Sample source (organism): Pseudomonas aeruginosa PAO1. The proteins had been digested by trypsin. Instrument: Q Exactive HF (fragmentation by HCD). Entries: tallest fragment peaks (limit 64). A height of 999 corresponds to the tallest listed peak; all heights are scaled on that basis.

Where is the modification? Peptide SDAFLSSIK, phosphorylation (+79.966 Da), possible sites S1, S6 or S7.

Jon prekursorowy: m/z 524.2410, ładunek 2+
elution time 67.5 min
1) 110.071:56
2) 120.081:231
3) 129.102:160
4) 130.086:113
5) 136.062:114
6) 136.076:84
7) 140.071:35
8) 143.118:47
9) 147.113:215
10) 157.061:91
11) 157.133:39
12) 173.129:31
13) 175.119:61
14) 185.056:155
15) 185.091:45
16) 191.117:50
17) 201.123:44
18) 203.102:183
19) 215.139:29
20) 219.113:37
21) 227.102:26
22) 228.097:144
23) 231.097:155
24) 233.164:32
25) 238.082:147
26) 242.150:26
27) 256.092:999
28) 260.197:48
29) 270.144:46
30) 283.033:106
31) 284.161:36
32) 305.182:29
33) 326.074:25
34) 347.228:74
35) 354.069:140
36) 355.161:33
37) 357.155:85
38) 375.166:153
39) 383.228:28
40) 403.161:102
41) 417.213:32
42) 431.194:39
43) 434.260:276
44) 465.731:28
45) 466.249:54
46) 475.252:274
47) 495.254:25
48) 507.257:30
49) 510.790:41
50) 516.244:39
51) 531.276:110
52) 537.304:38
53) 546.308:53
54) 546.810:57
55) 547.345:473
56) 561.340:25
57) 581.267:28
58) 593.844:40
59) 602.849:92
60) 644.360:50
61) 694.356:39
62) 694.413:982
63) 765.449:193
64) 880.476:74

The site is S1, and the peptide is written S[+79.9663]DAFLSSIK. The assignment to S1 agrees with y4 at 434.260, y5 at 547.345 and y6 at 694.413, while the assignment to S6 does not. ion(s): y4 at 434.260, y5 at 547.345 and y6 at 694.413 | fits: S1 | does not fit: S7.

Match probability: 0.99
Ions assigned: {"120.081": "immonium F", "129.102": "y1-H2O", "130.086": "y1-NH3", "147.113": "y1", "173.129": "int LS-CO", "185.056": "b2-H3PO4", "191.117": "int AF-CO", "201.123": "int LS", "219.113": "int AF", "256.092": "b3-H3PO4", "260.197": "y2", "283.033": "b2", "326.074": "a3", "347.228": "y3", "354.069": "b3", "383.228": "y7^2", "403.161": "b4-H3PO4", "434.260": "y4", "475.252": "p-H3PO4^2", "516.244": "b5-H3PO4", "547.345": "y5", "694.413": "y6", "765.449": "y7", "880.476": "y8"}